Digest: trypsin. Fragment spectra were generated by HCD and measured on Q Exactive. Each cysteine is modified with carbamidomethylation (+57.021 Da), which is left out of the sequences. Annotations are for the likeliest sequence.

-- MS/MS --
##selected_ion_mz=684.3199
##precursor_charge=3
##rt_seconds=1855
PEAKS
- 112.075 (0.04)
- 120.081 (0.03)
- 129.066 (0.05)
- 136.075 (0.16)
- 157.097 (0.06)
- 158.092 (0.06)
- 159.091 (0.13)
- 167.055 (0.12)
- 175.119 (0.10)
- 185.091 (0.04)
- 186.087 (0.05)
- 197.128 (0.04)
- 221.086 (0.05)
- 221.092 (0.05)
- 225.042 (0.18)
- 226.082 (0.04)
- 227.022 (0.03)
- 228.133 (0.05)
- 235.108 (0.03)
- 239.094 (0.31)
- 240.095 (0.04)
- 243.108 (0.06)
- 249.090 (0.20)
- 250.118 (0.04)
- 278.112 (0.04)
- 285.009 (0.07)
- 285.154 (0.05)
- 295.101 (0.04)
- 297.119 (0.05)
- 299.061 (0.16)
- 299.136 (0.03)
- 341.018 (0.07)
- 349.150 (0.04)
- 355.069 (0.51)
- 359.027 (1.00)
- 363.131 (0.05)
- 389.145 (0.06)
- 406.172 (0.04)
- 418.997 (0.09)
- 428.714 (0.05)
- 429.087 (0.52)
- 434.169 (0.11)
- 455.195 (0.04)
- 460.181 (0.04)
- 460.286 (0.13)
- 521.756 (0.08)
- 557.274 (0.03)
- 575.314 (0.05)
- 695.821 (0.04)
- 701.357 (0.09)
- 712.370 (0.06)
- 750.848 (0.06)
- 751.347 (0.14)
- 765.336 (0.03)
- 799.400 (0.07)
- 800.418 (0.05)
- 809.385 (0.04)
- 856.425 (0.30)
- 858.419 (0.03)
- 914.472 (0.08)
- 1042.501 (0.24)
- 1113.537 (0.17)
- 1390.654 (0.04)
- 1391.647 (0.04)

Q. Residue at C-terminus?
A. Arginine, i.e. R.

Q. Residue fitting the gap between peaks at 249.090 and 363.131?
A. The peaks are 114.041 apart, matching asparagine (N) with residue mass 114.043.

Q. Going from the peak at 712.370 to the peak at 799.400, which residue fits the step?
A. Gap 87.030: serine (S), residue mass 87.032.

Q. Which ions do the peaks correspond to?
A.
y1 +R	175.119
y4 +ALT	460.286
y5 +D	575.314
y6 +H	712.370
y7 +S	799.400
y8 +G	856.425
y8^2	428.714
y9 +W	1042.501
y9^2	521.756
y10 +A	1113.537
y10^2	557.274
y12 +NY	1390.654
y12^2	695.821
y14^2 +VQ	809.385
b2 +M[Oxidation]T	249.090
b3 +N	363.131
b4 +A	434.169
y1-NH3	158.092
y13-H2O^2	750.848
y13-NH3^2	751.347
b2-CH4SO	185.091
b3-CH4SO	299.136
a2	221.092
a4	406.172
int. NAV	285.154
int. NYA	349.150
immonium Y	136.075
immonium W	159.091
y12 M+1	1391.647

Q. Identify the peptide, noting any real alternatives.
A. M[Oxidation]TNAVQNYAWGSHDALTR, 0.99

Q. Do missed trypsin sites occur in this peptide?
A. Zero missed sites.

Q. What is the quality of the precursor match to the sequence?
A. Against the calculated m/z of 684.3182, the error is +2.5 ppm.

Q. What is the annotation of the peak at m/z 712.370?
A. At m/z 712.370: y6, corresponding to the last 6 residues (HDALTR), charge 1+.